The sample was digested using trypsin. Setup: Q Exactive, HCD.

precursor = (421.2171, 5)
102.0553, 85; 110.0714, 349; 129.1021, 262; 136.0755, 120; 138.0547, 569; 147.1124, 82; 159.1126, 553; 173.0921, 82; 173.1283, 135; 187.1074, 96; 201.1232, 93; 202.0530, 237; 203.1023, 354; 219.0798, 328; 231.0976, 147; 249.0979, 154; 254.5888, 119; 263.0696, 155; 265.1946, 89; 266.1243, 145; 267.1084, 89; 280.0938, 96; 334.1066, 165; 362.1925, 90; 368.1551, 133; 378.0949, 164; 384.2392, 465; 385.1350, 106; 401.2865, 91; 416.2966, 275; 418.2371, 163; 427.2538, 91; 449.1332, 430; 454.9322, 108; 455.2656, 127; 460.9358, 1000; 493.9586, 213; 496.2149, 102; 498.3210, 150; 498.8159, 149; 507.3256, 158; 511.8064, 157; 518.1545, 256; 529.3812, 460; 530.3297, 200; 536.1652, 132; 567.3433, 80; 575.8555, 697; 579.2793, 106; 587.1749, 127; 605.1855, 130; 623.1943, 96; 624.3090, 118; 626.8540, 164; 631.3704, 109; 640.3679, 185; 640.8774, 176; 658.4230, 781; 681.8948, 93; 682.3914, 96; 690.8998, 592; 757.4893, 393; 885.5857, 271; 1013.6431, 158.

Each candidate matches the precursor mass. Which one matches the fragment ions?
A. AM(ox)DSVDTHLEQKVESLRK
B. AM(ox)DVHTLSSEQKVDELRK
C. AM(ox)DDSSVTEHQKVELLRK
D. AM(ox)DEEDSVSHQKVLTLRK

C fits best.

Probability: 99%
Peak annotations:
102.06,imm(E)
110.07,imm(H)
129.10,y1-H2O
147.11,y1
159.11,internal SV-CO
173.13,internal VT-CO
187.11,internal SV
201.12,internal VT
203.10,internal TE-CO
219.08,b2
231.10,internal TE
249.10,internal EH-H2O
263.07,internal M(ox)D
265.19,y4²⁺
266.12,internal HQ
267.11,internal EH
334.11,b3
368.16,internal TEH
378.09,internal M(ox)DD
384.24,y9³⁺
385.14,b4-CH4SO
416.30,y3
427.25,y10³⁺
449.13,b4
460.94,y11³⁺
493.96,y12³⁺
496.21,internal TEHQ
498.32,y8-H2O²⁺
498.82,y8-NH3²⁺
507.33,y8²⁺
518.15,b5-H2O
529.38,y4
536.17,b5
567.34,y9-NH3²⁺
575.86,y9²⁺
605.19,b6-H2O
623.19,b6
631.37,y10-H2O²⁺
658.42,y5
681.89,y11-H2O²⁺
682.39,y11-NH3²⁺
690.90,y11²⁺
757.49,y6
885.59,y7
1013.64,y8